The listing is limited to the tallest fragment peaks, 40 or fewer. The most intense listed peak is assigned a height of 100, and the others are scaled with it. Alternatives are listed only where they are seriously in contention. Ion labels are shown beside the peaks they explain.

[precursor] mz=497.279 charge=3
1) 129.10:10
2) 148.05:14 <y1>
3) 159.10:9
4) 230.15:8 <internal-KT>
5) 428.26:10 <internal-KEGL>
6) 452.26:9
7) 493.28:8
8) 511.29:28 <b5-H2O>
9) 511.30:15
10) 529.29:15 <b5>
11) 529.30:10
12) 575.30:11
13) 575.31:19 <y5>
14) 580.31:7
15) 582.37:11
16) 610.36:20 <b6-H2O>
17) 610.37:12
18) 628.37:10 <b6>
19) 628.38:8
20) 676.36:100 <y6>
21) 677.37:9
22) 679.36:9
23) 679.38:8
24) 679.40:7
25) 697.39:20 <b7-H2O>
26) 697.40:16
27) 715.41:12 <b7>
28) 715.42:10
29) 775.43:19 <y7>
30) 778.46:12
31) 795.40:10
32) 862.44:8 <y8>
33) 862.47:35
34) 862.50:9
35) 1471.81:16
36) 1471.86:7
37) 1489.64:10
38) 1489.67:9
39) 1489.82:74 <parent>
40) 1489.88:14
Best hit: EGKTLVSVTKEGLE
Confidence in the match: 90%
Other candidates: n/a
PTMs: none; Molecular formula: C64H112N16O24; Theoretical neutral mass: 1488.8035 Da; Explained intensity: 55%; Backbone bonds with an ion: 6 of 13; Source protein: Heat shock protein HSP 90-alpha (HSP90AA1, P07900)

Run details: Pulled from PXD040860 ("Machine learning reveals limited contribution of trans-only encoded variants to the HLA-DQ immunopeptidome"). The origin of the sample is Homo sapiens. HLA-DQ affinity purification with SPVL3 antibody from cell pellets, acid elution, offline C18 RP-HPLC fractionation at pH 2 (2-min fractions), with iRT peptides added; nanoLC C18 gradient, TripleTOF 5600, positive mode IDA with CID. Conditions of this sample: run type: fraction series; strain: IHW09061; material: HLA-homozygous B lymphoblastoid cells; medium: RPMI with 15% fetal bovine serum and sodium pyruvate; extract: HLA-DQ-bound peptides (SPVL3 antibody affinity eluate); fraction: RP-HPLC fraction 19. These peptides were analyzed without prior protease digestion. Note that the instrument was TripleTOF 5600.